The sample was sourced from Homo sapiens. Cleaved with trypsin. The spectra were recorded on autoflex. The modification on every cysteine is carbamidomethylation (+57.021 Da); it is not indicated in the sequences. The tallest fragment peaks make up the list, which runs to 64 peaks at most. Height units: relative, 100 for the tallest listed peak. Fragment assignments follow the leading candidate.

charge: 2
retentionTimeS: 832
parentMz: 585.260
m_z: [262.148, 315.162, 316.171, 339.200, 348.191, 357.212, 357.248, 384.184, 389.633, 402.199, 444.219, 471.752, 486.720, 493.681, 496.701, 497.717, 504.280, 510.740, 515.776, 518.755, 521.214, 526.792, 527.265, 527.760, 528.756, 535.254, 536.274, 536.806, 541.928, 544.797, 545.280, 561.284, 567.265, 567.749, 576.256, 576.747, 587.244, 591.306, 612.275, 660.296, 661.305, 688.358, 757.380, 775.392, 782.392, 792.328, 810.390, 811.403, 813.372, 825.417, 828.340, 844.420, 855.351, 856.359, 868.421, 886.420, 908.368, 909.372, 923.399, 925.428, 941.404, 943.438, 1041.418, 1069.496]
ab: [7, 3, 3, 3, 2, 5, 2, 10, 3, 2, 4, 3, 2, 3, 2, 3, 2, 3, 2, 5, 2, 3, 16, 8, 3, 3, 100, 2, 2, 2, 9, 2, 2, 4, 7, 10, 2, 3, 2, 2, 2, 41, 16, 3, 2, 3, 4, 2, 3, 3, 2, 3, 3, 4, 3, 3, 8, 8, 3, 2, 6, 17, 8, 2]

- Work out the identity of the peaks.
  y2 = 262.148 | y4 = 504.280 | y5 = 591.306 | y6 = 688.358 | y7 = 855.351 | y9 = 1041.418 | y9(2+) = 521.214 | b3 = 315.162 | b8 = 908.368 | y7-98 = 757.380 | y8-98 = 886.420 | y9-98 = 943.438 | b4-98 = 384.184 | b8-98 = 810.390 | parent-98(2+) = 536.274 | parent-18(2+) = 576.256 | parent-17(2+) = 576.747 | b8 M+1 = 909.372

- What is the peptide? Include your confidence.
  KGES(ph)PSLESR (almost certain)

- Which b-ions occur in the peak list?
  b3 and b8.

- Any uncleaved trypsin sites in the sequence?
  1 skipped, after K1.

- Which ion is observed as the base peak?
  Assignment for m/z 536.274: parent-98(2+), i.e. the whole peptide after loss of phosphoric acid.